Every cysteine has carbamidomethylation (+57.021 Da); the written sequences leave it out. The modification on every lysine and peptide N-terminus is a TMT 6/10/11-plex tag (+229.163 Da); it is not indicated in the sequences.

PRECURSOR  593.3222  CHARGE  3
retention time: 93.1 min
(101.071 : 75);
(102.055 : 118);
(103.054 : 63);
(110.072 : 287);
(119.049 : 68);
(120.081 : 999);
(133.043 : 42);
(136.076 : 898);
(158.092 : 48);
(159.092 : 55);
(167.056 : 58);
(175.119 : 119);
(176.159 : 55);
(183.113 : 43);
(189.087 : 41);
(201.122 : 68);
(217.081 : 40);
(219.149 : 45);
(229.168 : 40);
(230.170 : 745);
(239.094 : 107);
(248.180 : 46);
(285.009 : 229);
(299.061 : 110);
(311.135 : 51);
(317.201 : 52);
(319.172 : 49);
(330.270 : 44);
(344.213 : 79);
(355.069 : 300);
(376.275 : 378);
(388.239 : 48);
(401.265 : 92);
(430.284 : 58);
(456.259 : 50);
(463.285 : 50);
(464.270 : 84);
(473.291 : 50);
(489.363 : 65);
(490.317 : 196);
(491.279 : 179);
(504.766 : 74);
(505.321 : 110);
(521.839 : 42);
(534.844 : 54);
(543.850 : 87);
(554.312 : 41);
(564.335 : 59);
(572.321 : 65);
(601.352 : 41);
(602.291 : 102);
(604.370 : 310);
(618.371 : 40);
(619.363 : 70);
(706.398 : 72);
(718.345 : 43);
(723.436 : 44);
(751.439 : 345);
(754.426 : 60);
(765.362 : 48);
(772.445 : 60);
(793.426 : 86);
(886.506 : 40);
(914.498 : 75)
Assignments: y1 at 376.28, y2 at 490.32, y3 at 619.36, y4 at 706.40, y5 at 793.43, b1 at 344.21, b2 at 491.28, b3 at 604.37, b4 at 751.44, b5 at 914.50, y2-NH3 at 473.29, y3-H2O at 601.35, a2 at 463.29, a4 at 723.44, a5 at 886.51, internal SE-CO at 189.09, internal SE at 217.08, immonium E at 102.06, immonium F at 120.08, immonium Y at 136.08, cleaved tag at 230.17
What it could be:
- NFLFYASSENK [secure, 99%]
Mods: only the fixed ones
Molecular formula: C77[13C]8H126N16[15N]2O23
Monoisotopic mass: 1776.9452 Da
Precursor error: -0.3 ppm
Observed mass: 1776.945 Da
Termini: one end was not made by the enzyme

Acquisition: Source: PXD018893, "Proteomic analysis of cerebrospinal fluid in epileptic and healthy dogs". Organism: Canis lupus familiaris. Conditions of this sample: material: cerebrospinal fluid. enzyme=trypsin. Instrument = Q Exactive Plus.